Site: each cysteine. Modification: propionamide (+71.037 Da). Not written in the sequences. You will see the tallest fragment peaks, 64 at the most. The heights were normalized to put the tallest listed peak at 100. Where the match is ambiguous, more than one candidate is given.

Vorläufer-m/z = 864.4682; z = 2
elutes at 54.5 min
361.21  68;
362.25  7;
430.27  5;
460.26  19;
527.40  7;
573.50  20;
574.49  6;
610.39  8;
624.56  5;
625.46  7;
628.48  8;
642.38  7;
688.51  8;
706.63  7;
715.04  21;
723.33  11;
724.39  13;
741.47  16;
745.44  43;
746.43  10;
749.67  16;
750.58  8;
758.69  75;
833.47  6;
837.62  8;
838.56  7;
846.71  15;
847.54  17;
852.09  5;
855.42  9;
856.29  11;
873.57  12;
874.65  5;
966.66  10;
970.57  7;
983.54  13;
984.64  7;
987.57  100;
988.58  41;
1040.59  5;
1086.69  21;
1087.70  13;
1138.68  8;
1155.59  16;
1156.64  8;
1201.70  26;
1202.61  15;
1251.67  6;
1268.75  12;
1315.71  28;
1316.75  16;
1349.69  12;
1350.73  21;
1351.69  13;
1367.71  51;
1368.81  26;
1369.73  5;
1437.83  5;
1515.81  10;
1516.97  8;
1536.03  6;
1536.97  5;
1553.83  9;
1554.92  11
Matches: {"VISLNDVNQGDLVSVR": 0.99}
Elemental formula: C73H126N22O26 | Calculated monoisotopic mass: 1726.9214 Da | Error: +0.3 ppm | Observed mass: 1726.922 Da | Order taken from the database: V1-I2, S14-V15
Peak labels:
- y3, 361.21
- y3 M+1, 362.25
- y4, 460.26
- b5, 527.40
- y5, 573.50
- y5 M+1, 574.49
- b6-17, 625.46
- b6, 642.38
- y6, 688.51
- y13^2, 715.04
- b7-18, 723.33
- b7-17, 724.39
- b7, 741.47
- y7, 745.44
- y7 M+1, 746.43
- y14-18^2, 749.67
- y14^2, 758.69
- b8-18, 837.62
- y8, 873.57
- y8 M+1, 874.65
- y9-17, 970.57
- b9, 983.54
- b9 M+1, 984.64
- y9, 987.57
- y9 M+1, 988.58
- b10, 1040.59
- y10, 1086.69
- y10 M+1, 1087.70
- b11, 1155.59
- b11 M+1, 1156.64
- y11, 1201.70
- y11 M+1, 1202.61
- b12-17, 1251.67
- b12, 1268.75
- y12, 1315.71
- y12 M+1, 1316.75
- b13-18, 1349.69
- b13-17, 1350.73
- b13-17 M+1, 1351.69
- b13, 1367.71
- b13 M+1, 1368.81
- b14-17, 1437.83
- y14, 1515.81
- y14 M+1, 1516.97
- b15, 1553.83

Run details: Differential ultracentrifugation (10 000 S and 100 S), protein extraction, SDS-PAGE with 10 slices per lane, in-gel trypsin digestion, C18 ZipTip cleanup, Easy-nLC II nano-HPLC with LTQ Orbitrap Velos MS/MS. Sample details: run type: fraction series; organism: Methanosaeta and Candidatus Velamenicoccus archaeovorus (enrichment culture); material: cells; medium: methanogenic medium with limonene as carbon source; fraction: gel slice 10. Protein cleavage by trypsin. Spectra were recorded on LTQ Orbitrap Velos using CID fragmentation. Expect fragment mass errors of up to 0.5 m/z.